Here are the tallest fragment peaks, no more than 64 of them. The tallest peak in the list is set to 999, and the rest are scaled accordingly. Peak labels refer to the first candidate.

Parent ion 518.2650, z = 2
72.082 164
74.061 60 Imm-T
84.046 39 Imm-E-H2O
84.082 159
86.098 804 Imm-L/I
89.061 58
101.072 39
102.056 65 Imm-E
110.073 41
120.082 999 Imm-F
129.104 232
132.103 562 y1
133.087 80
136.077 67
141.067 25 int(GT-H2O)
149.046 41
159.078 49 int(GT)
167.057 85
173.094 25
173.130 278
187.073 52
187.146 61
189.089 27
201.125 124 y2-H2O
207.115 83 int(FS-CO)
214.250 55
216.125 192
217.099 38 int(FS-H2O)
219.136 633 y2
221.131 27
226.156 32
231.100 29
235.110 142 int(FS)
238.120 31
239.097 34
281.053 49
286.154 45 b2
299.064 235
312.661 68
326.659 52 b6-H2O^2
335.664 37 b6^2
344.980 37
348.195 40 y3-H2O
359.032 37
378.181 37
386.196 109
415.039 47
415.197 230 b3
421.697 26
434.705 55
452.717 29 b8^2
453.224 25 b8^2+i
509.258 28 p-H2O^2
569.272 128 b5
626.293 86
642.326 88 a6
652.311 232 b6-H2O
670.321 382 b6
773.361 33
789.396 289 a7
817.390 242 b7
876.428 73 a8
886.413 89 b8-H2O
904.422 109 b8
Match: REEPGTFSI [99%]
Chemical formula: C45H70N12O16; Calculated monoisotopic mass: 1034.5033 Da; Precursor error: +11.7 ppm; Share of listed intensity explained: 69%; Backbone bonds with an ion: 6 of 8; Source protein: Pleckstrin homology domain-containing family J member 1 (PLEKHJ1, Q9NW61); Location: 68-76; Species: Homo sapiens

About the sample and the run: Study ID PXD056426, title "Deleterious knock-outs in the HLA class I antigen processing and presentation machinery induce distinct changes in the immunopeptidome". Sample: Homo sapiens. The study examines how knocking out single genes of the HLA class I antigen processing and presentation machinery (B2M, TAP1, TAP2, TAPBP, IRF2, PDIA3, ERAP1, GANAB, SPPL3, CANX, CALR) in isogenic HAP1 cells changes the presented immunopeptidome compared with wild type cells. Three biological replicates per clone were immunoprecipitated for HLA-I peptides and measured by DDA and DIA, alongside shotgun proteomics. Which protease was used? None; the peptides were measured undigested. MS instrument: Q Exactive HF | fragmentation: HCD.